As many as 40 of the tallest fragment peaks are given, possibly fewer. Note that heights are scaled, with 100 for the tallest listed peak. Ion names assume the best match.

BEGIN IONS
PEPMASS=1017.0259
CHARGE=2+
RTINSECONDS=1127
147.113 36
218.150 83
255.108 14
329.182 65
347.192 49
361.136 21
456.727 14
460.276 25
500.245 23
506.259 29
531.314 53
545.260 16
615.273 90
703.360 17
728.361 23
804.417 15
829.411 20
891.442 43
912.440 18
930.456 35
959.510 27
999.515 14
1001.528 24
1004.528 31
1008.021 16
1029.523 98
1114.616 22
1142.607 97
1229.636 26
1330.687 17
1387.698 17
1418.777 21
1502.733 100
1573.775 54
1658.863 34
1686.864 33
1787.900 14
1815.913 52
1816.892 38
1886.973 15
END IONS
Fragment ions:
m/z 147.113: y1 +K
m/z 218.150: y2 +A
m/z 347.192: y3 +E
m/z 460.276: y4 +I
m/z 804.417: y8
m/z 891.442: y9 +S
m/z 1004.528: y10 +I
m/z 1418.777: y14
m/z 959.510: y18^2
m/z 500.245: b4
m/z 615.273: b5 +D
m/z 728.361: b6 +I
m/z 829.411: b7 +T
m/z 930.456: b8 +T
m/z 1029.523: b9 +V
m/z 1142.607: b10 +I
m/z 1229.636: b11 +S
m/z 1573.775: b15
m/z 1686.864: b16 +I
m/z 1815.913: b17 +E
m/z 329.182: y3-18
m/z 255.108: b2-17
m/z 912.440: b8-18
m/z 506.259: b9-18^2
m/z 1001.528: a9
m/z 1114.616: a10
m/z 1658.863: a16
m/z 1787.900: a17
m/z 1008.021: parent-18^2
Putative peptide: DRVEDITTVISAGDTIEAK (99%)
Theoretical neutral mass: 2032.0324 Da | Backbone bonds with an ion: 13 of 18 | Observed mass: 2032.037 Da | Order taken from the database: R2-E4, A12-T15

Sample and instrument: Recorded for this sample: organism: Anoplocephala perfoliata; material: excretory-secretory products (culture supernatant of adult worms); medium: supplemented DMEM; time: 5 h in vitro maintenance. The peptides come from proteins digested with trypsin. Acquired on Q Exactive HF.